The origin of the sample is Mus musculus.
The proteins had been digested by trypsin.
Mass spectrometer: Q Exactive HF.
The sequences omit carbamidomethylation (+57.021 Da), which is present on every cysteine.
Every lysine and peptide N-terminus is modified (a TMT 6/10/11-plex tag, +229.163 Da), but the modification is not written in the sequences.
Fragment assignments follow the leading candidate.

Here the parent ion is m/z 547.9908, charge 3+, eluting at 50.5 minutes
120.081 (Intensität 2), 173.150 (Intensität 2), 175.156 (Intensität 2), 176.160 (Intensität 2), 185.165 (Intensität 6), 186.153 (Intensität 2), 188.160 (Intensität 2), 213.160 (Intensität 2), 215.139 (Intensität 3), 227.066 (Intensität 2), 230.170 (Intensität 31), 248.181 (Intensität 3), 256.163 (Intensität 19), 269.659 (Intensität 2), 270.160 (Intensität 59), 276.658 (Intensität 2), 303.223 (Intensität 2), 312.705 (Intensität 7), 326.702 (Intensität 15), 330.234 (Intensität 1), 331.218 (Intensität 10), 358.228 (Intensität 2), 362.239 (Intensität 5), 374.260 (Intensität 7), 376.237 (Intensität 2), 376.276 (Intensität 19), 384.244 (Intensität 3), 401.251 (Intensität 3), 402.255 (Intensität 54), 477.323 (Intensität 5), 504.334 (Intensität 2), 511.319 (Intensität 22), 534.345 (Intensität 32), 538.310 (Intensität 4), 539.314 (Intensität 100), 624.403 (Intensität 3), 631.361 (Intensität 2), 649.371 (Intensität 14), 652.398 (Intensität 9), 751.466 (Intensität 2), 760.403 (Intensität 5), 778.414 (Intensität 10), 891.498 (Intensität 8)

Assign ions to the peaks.
185.165: int. IV-28, 213.160: int. IV, 230.170: cleaved tag, 270.160: b3^2, 303.223: a1, 326.702: b4^2, 331.218: b1, 374.260: a2, 376.237: b5^2, 376.276: y1, 384.244: b2-18, 402.255: b2, 477.323: y2, 511.319: a3, 534.345: y3, 539.314: b3, 624.403: a4, 631.361: y4-18, 649.371: y4, 652.398: b4, 751.466: b5, 760.403: y5-18, 778.414: y5, 891.498: y6

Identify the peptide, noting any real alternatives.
{"TAHIVLEDGTK": "99%"}

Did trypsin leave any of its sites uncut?
Count: 0.

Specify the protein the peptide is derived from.
Carbamoyl-phosphate synthase [ammonia], mitochondrial (Cps1, Q8C196), residues 45 to 55.